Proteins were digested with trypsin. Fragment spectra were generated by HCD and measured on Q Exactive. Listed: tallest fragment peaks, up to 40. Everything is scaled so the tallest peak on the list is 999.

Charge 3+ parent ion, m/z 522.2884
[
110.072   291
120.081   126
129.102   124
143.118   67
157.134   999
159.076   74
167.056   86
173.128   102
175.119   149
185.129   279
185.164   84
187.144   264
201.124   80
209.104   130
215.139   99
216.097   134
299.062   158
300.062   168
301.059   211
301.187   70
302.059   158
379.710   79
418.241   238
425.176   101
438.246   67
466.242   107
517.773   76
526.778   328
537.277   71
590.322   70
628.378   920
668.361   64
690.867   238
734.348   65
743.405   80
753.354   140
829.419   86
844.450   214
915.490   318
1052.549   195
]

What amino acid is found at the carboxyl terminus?
Arginine (R)

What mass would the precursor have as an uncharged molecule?
The neutral mass is 1563.843 Da, from (m/z − 1.00728) × 3.

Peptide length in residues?
Peptide length = 16 residues.

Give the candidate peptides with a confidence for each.
ALSAGIHATDPLGSVR
Probability correct: 0.99
Close rivals: none close

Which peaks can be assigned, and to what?
110.07 = immonium H | 157.13 = a2 | 159.08 = int SA | 173.13 = int LS-CO | 175.12 = y1 | 185.13 = b2 | 201.12 = int LS | 209.10 = int HA | 216.10 = int SAG | 418.24 = y4 | 425.18 = int HATD | 526.78 = y10²⁺ | 628.38 = y6 | 690.87 = y14²⁺ | 743.41 = y7 | 844.45 = y8 | 915.49 = y9 | 1052.55 = y10

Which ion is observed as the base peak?
What appears at m/z 157.134 is a2, namely the first 2 residues (AL), charge 1+, minus CO.